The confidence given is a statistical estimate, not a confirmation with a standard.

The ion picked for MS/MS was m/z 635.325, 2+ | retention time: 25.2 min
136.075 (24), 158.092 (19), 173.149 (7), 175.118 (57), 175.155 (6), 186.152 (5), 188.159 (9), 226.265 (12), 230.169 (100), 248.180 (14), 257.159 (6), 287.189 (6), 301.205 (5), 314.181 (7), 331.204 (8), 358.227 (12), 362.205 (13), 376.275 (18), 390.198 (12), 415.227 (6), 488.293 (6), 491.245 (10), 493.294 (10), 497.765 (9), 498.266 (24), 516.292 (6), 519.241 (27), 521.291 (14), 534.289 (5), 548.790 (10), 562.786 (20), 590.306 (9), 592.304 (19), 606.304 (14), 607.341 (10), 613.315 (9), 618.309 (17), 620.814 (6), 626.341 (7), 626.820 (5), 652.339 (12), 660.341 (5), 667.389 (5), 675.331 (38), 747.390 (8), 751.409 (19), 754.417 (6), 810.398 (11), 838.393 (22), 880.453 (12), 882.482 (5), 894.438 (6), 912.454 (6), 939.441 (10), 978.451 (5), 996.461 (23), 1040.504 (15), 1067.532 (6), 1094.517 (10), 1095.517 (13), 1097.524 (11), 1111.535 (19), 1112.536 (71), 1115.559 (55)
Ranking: {"(+229.16)-C(+57.02)EVGYTGVR": "firm, 99%"}
Mods: a TMT 6/10/11-plex tag on the N-terminus and carbamidomethylation on C1 | Monoisotopic mass: 1268.6386 Da | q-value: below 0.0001 | From protein: Proepiregulin (EREG, O14944) | Organism: Homo sapiens | Residues whose order the peaks leave open: none
Marked peaks:
136.075 24 Y immonium
158.092 19 y1-NH3
173.149 7 ?
175.118 57 y1
175.155 6 ?
186.152 5 ?
188.159 9 ?
226.265 12 ?
230.169 100 intact tag
248.180 14 ?
257.159 6 y2-NH3
287.189 6 ?
301.205 5 ?
314.181 7 y3-NH3
331.204 8 y3
358.227 12 ?
362.205 13 a1
376.275 18 ?
390.198 12 b1
415.227 6 y4-NH3
488.293 6 ?
491.245 10 a2
493.294 10 ?
497.765 9 ?
498.266 24 ?
516.292 6 ?
519.241 27 b2
521.291 14 ?
534.289 5 ?
548.790 10 ?
562.786 20 ?
590.306 9 ?
592.304 19 ?
606.304 14 ?
607.341 10 ?
613.315 9 ?
618.309 17 b3
620.814 6 ?
626.341 7 ?
626.820 5 ?
652.339 12 y6
660.341 5 ?
667.389 5 ?
675.331 38 b4
747.390 8 ?
751.409 19 y7
754.417 6 ?
810.398 11 a5
838.393 22 b5
880.453 12 y8
882.482 5 ?
894.438 6 ?
912.454 6 ?
939.441 10 b6
978.451 5 b7-H2O
996.461 23 b7
1040.504 15 ?
1067.532 6 ?
1094.517 10 ?
1095.517 13 ?
1097.524 11 ?
1111.535 19 ?
1112.536 71 ?
1115.559 55 ?

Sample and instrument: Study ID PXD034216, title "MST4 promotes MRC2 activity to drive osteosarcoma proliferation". Sample organism: Homo sapiens. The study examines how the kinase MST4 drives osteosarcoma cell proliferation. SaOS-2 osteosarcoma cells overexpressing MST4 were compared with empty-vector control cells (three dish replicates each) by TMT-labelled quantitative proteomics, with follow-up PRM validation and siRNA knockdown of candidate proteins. Experimental condition: strain: SaOS-2; material: osteosarcoma cells; tmt mix: MST4 overexpression and empty vector control, three replicates each. The enzyme used for digestion was trypsin. Mass spectrometer: Orbitrap Fusion. Fragmentation method: HCD.